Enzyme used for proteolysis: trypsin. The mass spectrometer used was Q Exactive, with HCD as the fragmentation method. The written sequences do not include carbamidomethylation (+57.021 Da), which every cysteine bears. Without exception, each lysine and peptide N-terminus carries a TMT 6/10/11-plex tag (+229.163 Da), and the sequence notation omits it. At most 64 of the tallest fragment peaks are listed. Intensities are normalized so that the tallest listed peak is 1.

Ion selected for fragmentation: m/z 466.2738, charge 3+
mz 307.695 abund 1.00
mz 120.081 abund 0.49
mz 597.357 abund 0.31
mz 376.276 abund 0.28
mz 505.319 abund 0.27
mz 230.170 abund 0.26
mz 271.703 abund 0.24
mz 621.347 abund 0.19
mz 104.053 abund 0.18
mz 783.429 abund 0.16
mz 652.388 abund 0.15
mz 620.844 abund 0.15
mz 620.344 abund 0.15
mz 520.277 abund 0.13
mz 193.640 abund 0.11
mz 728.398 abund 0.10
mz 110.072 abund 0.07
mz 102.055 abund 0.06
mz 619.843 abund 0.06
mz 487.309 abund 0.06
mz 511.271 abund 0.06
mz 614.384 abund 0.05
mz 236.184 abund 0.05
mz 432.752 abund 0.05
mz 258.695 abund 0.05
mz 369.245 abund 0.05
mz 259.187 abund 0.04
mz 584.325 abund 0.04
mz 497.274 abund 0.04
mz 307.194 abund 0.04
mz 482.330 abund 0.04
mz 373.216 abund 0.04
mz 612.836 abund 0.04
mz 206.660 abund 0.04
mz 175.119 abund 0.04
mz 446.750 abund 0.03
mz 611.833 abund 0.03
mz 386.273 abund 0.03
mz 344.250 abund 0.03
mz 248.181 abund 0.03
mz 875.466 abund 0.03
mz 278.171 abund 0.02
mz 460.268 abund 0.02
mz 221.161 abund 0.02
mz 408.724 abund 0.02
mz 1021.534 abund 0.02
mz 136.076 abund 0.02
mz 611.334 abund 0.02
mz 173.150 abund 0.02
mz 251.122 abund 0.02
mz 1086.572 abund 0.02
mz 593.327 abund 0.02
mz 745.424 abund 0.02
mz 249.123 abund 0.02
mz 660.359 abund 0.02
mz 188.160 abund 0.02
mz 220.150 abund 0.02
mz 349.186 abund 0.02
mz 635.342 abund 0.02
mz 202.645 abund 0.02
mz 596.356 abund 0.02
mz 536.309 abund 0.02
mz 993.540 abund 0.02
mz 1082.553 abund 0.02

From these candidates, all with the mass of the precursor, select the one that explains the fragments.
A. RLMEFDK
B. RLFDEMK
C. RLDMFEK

C - RLDMFEK.

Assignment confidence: confident, 99%
Fragment assignments: 102.055 [E immonium], 104.053 [M immonium], 120.081 [F immonium], 193.640 [b1++], 230.170 [cleaved tag], 307.695 [b3++], 373.216 [b4++], 376.276 [y1], 386.273 [b1], 446.750 [b5++], 460.268 [precursor-H2O+++], 482.330 [b2-NH3], 487.309 [y2-H2O], 497.274 [y6-H2O++], 505.319 [y2], 511.271 [b6++], 597.357 [b3-NH3], 614.384 [b3], 652.388 [y3], 728.398 [b4-NH3], 745.424 [b4], 783.429 [y4], 875.466 [b5-NH3], 993.540 [a6], 1021.534 [b6]